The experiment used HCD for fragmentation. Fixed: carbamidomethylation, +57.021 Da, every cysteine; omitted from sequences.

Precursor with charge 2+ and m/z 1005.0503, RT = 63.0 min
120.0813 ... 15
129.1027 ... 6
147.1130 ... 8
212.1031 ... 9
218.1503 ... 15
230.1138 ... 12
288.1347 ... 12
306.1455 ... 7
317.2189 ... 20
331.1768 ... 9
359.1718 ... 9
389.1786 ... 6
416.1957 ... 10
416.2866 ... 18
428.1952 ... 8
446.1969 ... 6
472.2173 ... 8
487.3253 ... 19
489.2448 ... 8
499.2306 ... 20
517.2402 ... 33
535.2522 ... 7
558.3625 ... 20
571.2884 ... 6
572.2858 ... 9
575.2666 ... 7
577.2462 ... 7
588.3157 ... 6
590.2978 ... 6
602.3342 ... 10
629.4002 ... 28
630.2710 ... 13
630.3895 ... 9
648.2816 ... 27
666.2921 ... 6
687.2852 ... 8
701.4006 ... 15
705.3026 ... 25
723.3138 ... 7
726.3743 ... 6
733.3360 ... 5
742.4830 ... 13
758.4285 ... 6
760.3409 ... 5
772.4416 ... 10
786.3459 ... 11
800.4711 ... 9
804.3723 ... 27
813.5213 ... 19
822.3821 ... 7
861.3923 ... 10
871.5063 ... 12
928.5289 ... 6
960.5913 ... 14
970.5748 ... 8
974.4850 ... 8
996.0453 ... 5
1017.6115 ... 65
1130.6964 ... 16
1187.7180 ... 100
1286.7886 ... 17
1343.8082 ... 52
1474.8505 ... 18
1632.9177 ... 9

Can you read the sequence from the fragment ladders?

Taking the precursor at m/z 1005.0503 with its charge of 2+, we get a neutral mass of 2008.086 Da.

Start at 19.018 (water plus a proton) and follow the y series from the C-terminus:
y1 147.1130: +128.0952 = K
y2 218.1503: +71.0373 = A
y3 317.2189: +99.0686 = V
y4 416.2866: +99.0677 = V
y5 487.3253: +71.0387 = A
y6 558.3625: +71.0372 = A
y7 629.4002: +71.0377 = A
y8 742.4830: +113.0828 = L/I
y9 813.5213: +71.0383 = A
y10 960.5913: +147.0700 = F
y11 1017.6115: +57.0202 = G
y12 1130.6964: +113.0849 = L/I
y13 1187.7180: +57.0216 = G
y14 1286.7886: +99.0706 = V
y15 1343.8082: +57.0196 = G
y16 1474.8505: +131.0423 = M
y18 1632.9177: +158.0672 = possibly A + S, or G + T (order not shown)
Remaining mass between the last y ion and MH+: 376.18 = residues left unassigned

Here is the b series, read from the N-terminus and starting from a proton (1.007):
b ion 230.1138: +229.1065 = possibly Q + T (order not shown)
b ion 535.2522: +305.1384 = residues left unassigned
b ion 666.2921: +131.0399 = M
b ion 723.3138: +57.0217 = G
b ion 822.3821: +99.0683 = V

The complement of y 1632.9177 lies 147.07 from b 230.1138: F

So far the sequence reads [gap 229.1065]F[gap 158.0672]MGVGLGFALAAAVVAK, with masses in place of the unread parts. L stands for leucine or isoleucine, which have the same mass.

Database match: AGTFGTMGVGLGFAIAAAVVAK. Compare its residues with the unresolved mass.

- AGT: calculated 229.106, observed 229.1065
- GT: calculated 158.069, observed 158.0672
Calculated mass 2008.082 Da; observed 2008.086 Da.

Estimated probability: 0.99
Annotated peaks: {"147.1130": "y1", "218.1503": "y2", "317.2189": "y3", "416.2866": "y4", "487.3253": "y5", "558.3625": "y6", "629.4002": "y7", "742.4830": "y8", "813.5213": "y9", "960.5913": "y10", "1017.6115": "y11", "1130.6964": "y12", "1187.7180": "y13", "1286.7886": "y14", "1343.8082": "y15", "1474.8505": "y16", "1632.9177": "y18", "230.1138": "b3", "535.2522": "b6", "666.2921": "b7", "723.3138": "b8", "822.3821": "b9", "129.1027": "y1-H2O", "212.1031": "b3-H2O", "359.1718": "b4-H2O", "416.1957": "b5-H2O", "517.2402": "b6-H2O", "648.2816": "b7-H2O", "705.3026": "b8-H2O", "804.3723": "b9-H2O", "861.3923": "b10-H2O", "974.4850": "b11-H2O", "996.0453": "precursor-H2O^2", "288.1347": "internal-GTF-H2O", "306.1455": "internal-GTF", "120.0813": "imm F"}